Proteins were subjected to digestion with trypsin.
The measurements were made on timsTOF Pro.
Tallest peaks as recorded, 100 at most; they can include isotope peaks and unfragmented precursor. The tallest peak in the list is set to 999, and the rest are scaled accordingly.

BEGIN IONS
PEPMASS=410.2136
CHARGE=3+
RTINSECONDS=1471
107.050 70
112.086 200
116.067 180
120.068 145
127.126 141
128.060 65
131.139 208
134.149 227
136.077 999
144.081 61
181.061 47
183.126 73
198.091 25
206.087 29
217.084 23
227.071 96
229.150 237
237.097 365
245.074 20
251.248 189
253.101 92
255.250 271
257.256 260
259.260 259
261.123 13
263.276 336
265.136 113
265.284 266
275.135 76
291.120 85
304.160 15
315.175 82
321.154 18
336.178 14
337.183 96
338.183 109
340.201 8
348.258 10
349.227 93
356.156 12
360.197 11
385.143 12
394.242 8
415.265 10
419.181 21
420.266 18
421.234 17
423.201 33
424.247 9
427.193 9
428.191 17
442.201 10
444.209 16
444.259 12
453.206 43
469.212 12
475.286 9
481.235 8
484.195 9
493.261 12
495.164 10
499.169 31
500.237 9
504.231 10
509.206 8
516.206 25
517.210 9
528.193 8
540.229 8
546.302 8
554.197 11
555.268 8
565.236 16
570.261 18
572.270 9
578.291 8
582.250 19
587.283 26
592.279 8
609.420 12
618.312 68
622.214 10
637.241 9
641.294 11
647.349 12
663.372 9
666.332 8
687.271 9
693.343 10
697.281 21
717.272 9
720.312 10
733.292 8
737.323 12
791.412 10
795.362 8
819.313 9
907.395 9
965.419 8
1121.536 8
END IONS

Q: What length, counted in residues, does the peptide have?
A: Peptide length = 7 residues.

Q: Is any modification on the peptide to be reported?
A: Yes. Mods: a TMTpro tag on the N-terminus.

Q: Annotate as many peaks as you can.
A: 338.183 y2 +YR, 453.206 y3 +D, 582.250 y4 +E, 697.281 y5 +D, 427.193 y6 2+ +R, 321.154 y2-NH3, 565.236 y4-NH3, 348.258 a1, 516.206 internal-RDED, 112.086 imm R-NH3, 136.077 imm Y, 127.126 tag reporter, 131.139 tag reporter, 134.149 tag reporter, 517.210 internal-RDED isotope

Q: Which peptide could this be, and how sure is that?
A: (+304.21)-ARDEDYR
Certainty: 95%
Alternatives: none in contention

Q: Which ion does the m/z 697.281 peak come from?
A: The peak at m/z 697.281 is y5: the last 5 residues (DEDYR), charge 1+.

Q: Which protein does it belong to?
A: vitamin-K-epoxide reductase (warfarin-sensitive) (VKORC1, G3I7D1), residues 34 to 40.

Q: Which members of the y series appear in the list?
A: y2, y3, y4, y5 and y6.